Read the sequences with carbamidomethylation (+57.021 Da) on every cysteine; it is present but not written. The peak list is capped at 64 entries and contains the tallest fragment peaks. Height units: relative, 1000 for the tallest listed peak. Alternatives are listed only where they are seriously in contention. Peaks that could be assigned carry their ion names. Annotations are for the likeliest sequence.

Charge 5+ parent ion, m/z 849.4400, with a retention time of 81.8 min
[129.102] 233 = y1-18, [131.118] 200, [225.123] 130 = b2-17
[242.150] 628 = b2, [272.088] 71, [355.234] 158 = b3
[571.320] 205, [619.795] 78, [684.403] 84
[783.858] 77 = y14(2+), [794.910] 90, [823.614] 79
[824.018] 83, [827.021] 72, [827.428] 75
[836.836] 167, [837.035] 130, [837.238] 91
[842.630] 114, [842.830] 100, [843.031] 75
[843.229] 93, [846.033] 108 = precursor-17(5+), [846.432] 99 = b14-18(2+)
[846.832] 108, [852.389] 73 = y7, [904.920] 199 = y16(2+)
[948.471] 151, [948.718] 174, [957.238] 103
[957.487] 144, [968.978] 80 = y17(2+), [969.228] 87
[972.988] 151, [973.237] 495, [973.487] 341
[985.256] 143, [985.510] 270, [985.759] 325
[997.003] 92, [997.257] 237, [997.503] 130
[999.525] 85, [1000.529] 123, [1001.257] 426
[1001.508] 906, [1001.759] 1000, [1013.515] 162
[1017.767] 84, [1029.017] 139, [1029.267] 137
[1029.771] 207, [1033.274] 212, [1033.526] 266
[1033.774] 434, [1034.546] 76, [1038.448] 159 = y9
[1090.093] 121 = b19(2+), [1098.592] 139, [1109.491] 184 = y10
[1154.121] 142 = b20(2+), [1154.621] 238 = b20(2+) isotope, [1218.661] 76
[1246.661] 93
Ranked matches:
* IQLVEEELDRAQERLATALQKLEEAEKAADESERGM(+15.99)K 0.90
Mods: oxidation on M36
Chemical formula: C177H300N52O66S
Calculated mass: 4242.1438 Da
Precursor mass error: +4.7 ppm
Share of listed intensity explained: 22%
Precursor neutral mass: 4242.164 Da

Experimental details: Sample organism: Homo sapiens. Recorded for this sample: clinical group: histologically normal; time: fetal; material: gut; extract: basic reversed-phase peptide fractionation; method: basic reversed-phase fractionation, LTQ Orbitrap Elite; fraction: 15. Digested with trypsin. Which fragmentation method? HCD.